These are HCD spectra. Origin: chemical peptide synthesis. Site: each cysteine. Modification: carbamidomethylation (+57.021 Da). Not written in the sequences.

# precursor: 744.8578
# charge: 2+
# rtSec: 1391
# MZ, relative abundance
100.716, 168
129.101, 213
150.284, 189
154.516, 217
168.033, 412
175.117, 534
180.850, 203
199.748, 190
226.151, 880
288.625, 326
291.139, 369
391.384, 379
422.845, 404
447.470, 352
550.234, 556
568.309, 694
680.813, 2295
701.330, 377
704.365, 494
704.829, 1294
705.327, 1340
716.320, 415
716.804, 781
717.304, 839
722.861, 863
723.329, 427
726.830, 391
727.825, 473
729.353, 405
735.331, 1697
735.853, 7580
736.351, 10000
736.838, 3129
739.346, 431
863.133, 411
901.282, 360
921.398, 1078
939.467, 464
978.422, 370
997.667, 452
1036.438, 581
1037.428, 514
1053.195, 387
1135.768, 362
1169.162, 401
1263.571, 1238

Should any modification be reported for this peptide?
No reportable modification.

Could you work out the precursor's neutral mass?
With 1.00728 as the proton mass, (m/z − 1.00728) × 2 = 1487.701 Da.

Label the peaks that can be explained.
y1 +R (175.117); y4 +TCN (550.234); y7 +LEE (921.398); y8 +D (1036.438); y10 +NL (1263.571); y11^2+ +P (680.813); b2 +KP (226.151); b5 +NLD (568.309); b8 +LEE (939.467); p-18^2+ (735.853); p-17^2+ (736.351)

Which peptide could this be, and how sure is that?
KPNLDLEETCNR
Posterior probability: 99%